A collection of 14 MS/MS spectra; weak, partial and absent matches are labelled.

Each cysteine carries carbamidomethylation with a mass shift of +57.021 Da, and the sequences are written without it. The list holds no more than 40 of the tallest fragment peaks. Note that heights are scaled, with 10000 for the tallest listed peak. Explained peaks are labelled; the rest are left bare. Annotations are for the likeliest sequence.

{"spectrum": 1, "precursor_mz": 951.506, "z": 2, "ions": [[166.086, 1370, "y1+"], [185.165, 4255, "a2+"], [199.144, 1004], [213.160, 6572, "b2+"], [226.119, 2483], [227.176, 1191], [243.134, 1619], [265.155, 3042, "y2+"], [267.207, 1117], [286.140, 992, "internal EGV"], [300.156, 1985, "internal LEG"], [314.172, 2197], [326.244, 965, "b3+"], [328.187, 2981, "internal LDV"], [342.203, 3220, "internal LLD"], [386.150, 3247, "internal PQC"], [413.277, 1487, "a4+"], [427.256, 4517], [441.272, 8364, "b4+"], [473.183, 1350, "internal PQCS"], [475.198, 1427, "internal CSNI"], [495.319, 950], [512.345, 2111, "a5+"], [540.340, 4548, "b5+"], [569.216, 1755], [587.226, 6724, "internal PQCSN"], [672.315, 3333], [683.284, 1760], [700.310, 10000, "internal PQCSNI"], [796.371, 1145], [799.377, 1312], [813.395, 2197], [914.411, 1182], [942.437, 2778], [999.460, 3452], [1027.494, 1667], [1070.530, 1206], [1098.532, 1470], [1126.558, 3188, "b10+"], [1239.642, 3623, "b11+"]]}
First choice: VLLDVPQCSNILEGVVF [high]
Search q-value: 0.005 | Protein: Malate dehydrogenase, cytoplasmic (mdh-1, Q9UAV5) | Precursor neutral mass: 1900.997 Da

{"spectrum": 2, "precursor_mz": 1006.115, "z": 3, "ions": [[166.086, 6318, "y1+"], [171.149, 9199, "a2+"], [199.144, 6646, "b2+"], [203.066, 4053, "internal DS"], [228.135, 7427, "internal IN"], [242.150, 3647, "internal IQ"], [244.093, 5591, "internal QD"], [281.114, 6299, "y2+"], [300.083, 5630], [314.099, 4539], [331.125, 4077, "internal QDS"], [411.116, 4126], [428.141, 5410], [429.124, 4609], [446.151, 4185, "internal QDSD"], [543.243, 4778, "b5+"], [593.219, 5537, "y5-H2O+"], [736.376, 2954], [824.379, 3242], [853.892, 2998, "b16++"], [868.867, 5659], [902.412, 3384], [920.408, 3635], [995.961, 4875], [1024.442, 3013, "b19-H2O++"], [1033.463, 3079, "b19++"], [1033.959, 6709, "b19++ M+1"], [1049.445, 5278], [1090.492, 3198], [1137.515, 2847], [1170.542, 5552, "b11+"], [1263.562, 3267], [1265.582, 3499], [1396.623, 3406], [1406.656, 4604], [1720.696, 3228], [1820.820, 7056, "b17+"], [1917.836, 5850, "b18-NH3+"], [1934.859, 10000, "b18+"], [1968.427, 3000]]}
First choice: VVDDNQGKAQDVHGNENNMINIQDSDF [fairly high]
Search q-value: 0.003 | Protein: Association with the SNF1 complex (ASC) domain-containing protein (aakb-2, Q9NAH7) | Precursor neutral mass: 3015.323 Da

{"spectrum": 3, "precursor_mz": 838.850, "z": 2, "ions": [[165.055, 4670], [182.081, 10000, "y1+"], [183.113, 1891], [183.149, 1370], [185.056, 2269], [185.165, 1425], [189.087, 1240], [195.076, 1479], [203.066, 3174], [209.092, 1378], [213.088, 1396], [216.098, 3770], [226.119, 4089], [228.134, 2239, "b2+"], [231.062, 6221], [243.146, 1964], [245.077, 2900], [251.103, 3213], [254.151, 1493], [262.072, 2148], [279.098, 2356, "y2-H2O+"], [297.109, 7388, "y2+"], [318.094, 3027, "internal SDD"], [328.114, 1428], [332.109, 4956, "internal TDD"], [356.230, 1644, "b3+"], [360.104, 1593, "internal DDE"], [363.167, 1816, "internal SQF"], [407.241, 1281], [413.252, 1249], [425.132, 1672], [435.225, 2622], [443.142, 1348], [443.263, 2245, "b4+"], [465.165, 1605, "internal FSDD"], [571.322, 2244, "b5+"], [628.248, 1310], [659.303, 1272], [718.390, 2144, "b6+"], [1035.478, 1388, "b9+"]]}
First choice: LNKSQFSDDETDDY [high]
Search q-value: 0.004 | Protein: Acidic leucine-rich nuclear phosphoprotein 32-related protein 2 (T19H12.2, O01615) | Precursor neutral mass: 1675.685 Da

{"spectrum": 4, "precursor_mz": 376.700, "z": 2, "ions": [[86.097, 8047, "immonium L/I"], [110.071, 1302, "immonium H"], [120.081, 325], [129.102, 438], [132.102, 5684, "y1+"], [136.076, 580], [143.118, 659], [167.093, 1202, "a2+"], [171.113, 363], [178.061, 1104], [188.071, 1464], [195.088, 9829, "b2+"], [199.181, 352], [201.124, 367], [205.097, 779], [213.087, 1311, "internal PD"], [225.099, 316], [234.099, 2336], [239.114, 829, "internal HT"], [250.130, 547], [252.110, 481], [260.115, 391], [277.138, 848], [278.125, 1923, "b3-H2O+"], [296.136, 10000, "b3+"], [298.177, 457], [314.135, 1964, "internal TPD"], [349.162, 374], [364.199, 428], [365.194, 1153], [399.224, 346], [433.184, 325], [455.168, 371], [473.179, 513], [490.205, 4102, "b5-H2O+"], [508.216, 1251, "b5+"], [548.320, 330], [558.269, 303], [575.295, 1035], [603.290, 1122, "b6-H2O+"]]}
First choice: GHTPDIL [low]
Precursor neutral mass: 751.385 Da

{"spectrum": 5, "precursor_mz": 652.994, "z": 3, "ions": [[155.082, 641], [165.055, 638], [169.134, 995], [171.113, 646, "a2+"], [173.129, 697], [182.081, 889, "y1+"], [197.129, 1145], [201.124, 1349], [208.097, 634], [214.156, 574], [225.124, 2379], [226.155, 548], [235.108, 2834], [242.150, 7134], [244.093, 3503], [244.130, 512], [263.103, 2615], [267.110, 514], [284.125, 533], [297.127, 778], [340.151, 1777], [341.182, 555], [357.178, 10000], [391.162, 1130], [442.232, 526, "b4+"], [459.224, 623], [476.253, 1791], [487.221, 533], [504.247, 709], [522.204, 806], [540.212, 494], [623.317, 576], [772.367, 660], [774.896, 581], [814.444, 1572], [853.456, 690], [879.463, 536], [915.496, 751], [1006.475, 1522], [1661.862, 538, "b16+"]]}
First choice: TPKDVAEAHLKDIADGNY [low]
Precursor neutral mass: 1955.960 Da

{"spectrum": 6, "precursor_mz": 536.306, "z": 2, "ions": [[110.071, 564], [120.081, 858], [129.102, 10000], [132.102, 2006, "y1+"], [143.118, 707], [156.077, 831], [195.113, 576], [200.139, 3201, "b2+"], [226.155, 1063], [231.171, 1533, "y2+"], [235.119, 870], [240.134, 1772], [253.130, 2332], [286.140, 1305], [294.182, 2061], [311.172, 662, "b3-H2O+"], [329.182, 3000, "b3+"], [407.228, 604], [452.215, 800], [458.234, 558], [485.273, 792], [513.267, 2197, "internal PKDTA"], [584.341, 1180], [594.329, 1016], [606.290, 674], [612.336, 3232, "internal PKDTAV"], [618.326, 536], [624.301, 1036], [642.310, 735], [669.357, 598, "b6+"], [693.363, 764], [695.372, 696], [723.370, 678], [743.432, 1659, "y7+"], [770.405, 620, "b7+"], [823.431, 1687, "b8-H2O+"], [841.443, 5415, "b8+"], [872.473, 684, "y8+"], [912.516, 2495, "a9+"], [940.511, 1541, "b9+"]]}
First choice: AKEPKDTAVL [fairly high]
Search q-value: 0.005 | Protein: Regulator of microtubule dynamics protein 1 (rmd-3, Q17510) | Precursor neutral mass: 1070.597 Da

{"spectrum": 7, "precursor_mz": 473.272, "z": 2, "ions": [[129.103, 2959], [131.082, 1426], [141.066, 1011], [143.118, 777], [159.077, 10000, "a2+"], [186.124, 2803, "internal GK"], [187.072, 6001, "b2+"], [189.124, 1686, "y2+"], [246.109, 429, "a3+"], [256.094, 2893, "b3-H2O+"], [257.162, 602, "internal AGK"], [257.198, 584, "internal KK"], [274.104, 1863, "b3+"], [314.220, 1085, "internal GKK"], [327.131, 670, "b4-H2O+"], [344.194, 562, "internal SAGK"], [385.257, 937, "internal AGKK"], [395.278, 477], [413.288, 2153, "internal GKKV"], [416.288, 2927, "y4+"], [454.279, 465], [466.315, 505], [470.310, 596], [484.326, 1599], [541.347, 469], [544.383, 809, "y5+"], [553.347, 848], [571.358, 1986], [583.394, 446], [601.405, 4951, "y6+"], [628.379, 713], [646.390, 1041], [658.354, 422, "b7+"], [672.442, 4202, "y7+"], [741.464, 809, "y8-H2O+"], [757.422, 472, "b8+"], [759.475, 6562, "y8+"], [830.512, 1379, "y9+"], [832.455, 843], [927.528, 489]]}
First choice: DASAGKKVGL [fairly high]
Precursor neutral mass: 944.529 Da

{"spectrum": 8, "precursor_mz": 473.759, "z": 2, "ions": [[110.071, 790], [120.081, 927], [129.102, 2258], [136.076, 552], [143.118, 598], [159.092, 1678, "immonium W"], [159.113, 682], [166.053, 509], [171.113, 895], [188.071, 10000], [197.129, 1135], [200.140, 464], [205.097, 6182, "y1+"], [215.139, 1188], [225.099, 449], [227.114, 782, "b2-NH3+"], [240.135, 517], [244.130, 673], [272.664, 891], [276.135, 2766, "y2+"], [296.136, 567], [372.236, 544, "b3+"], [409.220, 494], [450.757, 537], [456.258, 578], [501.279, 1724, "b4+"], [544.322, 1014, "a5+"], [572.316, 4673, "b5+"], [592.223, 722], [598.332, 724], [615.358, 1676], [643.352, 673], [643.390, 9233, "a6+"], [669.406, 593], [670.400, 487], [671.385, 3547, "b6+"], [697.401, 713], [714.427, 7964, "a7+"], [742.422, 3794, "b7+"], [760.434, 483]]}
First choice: SRKEAVAW [fairly high]
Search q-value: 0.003 | Protein: Calponin homology domain-containing protein (ebp-2, Q9XXA2) | Precursor neutral mass: 945.503 Da

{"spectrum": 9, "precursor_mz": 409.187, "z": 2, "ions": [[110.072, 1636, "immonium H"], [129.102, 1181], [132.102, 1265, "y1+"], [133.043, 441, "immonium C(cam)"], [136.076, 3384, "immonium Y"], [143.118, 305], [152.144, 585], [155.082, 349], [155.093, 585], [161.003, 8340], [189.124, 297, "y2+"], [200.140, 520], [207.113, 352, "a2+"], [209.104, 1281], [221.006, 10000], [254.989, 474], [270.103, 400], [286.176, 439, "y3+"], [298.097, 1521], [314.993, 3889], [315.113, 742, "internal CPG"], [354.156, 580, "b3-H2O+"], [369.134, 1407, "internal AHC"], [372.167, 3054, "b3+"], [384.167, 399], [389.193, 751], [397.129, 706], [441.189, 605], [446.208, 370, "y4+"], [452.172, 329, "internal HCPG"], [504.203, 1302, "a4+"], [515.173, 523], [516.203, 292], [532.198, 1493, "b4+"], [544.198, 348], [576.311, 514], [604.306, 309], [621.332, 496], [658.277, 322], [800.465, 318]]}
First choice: YAHCPGL [medium]
Precursor neutral mass: 816.359 Da

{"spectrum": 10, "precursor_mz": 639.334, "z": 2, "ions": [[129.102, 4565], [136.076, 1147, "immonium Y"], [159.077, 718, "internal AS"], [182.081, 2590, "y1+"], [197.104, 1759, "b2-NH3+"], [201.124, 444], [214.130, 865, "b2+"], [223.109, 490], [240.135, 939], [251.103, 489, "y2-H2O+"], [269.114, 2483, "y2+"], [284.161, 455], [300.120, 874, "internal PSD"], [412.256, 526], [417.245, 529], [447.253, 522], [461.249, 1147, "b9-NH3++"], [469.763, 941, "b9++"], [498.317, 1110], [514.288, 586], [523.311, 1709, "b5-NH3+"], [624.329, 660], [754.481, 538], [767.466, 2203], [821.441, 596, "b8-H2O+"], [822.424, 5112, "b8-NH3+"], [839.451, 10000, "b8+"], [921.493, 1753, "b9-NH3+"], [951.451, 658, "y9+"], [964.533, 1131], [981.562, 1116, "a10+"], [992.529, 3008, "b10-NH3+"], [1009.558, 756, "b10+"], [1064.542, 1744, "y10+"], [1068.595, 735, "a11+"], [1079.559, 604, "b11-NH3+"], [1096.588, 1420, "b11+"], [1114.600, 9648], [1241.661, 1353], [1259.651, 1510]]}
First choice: GRLGRPSDVASY [high]
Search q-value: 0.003 | Protein: DeHydrogenases, Short chain (CELE_R119.3, O61709) | Precursor neutral mass: 1276.653 Da

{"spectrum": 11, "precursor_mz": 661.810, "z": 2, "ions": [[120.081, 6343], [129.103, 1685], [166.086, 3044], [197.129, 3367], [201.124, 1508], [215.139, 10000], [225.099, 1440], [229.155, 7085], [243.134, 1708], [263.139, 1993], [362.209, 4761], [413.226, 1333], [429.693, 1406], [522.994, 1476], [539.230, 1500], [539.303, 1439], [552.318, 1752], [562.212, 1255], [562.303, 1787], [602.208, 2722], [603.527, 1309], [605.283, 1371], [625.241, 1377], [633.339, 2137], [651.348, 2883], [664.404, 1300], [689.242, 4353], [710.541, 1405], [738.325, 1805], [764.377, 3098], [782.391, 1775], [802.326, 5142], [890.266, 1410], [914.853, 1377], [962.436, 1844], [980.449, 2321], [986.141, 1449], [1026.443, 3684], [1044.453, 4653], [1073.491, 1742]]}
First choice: unknown
Precursor neutral mass: 1321.605 Da

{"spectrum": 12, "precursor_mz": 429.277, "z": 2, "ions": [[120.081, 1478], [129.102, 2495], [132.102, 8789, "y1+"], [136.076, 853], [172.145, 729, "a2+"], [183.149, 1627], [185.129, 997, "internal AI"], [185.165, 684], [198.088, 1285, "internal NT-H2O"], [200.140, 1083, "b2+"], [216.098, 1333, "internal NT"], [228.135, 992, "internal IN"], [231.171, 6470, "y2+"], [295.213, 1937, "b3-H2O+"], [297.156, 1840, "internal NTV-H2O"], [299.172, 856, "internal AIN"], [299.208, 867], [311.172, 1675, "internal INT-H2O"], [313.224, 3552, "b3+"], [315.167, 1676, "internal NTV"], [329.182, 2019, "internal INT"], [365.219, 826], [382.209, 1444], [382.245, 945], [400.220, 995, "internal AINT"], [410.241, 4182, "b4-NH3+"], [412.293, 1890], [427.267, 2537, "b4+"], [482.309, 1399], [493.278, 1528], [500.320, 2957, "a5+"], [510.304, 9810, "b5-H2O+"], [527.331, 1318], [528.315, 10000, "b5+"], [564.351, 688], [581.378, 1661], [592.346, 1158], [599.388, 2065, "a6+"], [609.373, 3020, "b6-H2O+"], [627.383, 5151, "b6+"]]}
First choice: KAINTVVL [fairly high]
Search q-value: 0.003 | Protein: Peroxiredoxin prdx-2 (prdx-2, A0A0K3AUJ9) | Precursor neutral mass: 856.539 Da

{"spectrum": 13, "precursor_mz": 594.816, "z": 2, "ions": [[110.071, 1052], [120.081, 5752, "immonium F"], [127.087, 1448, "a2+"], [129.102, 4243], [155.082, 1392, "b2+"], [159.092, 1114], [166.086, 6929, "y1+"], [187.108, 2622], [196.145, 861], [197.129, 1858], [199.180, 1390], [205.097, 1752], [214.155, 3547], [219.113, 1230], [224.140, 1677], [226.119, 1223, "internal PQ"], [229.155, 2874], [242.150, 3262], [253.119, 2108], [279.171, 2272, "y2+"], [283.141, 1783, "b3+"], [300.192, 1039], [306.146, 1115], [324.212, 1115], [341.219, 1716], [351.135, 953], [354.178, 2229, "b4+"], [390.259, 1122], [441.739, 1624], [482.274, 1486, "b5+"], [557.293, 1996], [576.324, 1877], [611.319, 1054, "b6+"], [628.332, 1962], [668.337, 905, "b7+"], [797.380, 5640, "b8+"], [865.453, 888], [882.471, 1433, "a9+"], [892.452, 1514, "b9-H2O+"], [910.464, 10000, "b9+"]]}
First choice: GPQAKEGELIF [high]
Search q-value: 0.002 | Protein: Small ribosomal subunit protein uS11 (rps-14, P48150) | Precursor neutral mass: 1187.617 Da

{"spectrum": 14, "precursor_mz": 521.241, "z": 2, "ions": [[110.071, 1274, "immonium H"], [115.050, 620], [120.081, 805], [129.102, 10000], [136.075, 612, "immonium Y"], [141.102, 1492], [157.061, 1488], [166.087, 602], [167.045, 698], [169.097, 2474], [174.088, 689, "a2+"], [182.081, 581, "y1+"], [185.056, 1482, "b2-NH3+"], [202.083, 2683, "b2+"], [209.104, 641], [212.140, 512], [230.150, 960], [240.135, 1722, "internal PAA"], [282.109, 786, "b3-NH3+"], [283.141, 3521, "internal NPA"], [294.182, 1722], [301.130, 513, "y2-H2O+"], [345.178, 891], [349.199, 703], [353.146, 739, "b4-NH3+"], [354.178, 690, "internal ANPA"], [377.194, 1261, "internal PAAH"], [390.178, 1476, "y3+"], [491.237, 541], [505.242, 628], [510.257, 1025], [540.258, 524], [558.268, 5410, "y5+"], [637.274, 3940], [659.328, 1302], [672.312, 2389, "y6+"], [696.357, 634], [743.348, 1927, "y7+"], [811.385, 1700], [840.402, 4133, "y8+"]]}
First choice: SNPANPAAHY [high]
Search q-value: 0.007 | Protein: Cysteine synthase 3 (cysl-3, O01592) | Precursor neutral mass: 1040.467 Da

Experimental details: The specimen is from Caenorhabditis elegans. Digestion protease: chymotrypsin.